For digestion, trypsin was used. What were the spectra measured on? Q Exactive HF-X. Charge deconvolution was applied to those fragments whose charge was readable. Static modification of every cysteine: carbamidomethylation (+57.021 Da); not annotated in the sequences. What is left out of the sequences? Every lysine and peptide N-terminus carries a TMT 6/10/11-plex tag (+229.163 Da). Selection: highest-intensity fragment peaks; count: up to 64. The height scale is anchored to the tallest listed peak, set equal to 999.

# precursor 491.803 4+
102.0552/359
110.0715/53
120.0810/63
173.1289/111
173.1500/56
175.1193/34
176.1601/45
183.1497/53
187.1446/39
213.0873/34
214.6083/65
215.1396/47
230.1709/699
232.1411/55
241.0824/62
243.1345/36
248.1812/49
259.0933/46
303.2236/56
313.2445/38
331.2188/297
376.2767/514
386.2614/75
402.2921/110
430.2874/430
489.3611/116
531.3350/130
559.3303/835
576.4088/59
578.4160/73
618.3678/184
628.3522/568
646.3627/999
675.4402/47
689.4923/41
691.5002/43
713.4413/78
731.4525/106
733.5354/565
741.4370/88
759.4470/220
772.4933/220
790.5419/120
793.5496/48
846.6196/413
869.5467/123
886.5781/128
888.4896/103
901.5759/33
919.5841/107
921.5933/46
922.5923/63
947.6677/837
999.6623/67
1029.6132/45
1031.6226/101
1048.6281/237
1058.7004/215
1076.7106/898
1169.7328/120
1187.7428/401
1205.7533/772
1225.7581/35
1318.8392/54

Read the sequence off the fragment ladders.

The precursor at m/z 491.803, charge 4+, has a neutral mass of 1963.183 Da.

From a start of water plus a proton (19.018), the y ions read from the C-terminal end:
y1 376.2767: +357.2589 = K(+229.16)
y2 733.5354: +357.2587 = K(+229.16)
y3 846.6196: +113.0842 = L/I
y4 947.6677: +101.0481 = T
y5 1076.7106: +129.0429 = E
y6 1205.7533: +129.0427 = E
y7 1318.8392: +113.0859 = L/I
From the last y ion up to MH+: 645.35 = unidentified residues

b series from the N-terminal end, starting value H+ (1.007):
b1 331.2188: +330.2115 = T with the terminal +229.16
b2 430.2874: +99.0686 = V
b3 559.3303: +129.0429 = E
b4 646.3627: +87.0324 = S
b5 759.4470: +113.0843 = L/I
b6 888.4896: +129.0426 = E

The peptide comes out as TVESLEETLKK, calculated mass 1963.181 Da. The steps do not tell L from I, so the letters chosen there are not shown by the ladders.

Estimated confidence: 99%
What each peak is:
* 102.0552 = E immonium
* 187.1446 = internal-TL-CO
* 215.1396 = internal-TL
* 230.1709 = whole tag
* 241.0824 = internal-EE-H2O
* 243.1345 = internal-LE
* 259.0933 = internal-EE
* 303.2236 = a(1)
* 331.2188 = b(1)
* 376.2767 = y(1)
* 402.2921 = a(2)
* 430.2874 = b(2)
* 531.3350 = a(3)
* 559.3303 = b(3)
* 618.3678 = a(4)
* 628.3522 = b(4)-H2O
* 646.3627 = b(4)
* 731.4525 = a(5)
* 733.5354 = y(2)
* 741.4370 = b(5)-H2O
* 759.4470 = b(5)
* 846.6196 = y(3)
* 888.4896 = b(6)
* 947.6677 = y(4)
* 1058.7004 = y(5)-H2O
* 1076.7106 = y(5)
* 1187.7428 = y(6)-H2O
* 1205.7533 = y(6)
* 1318.8392 = y(7)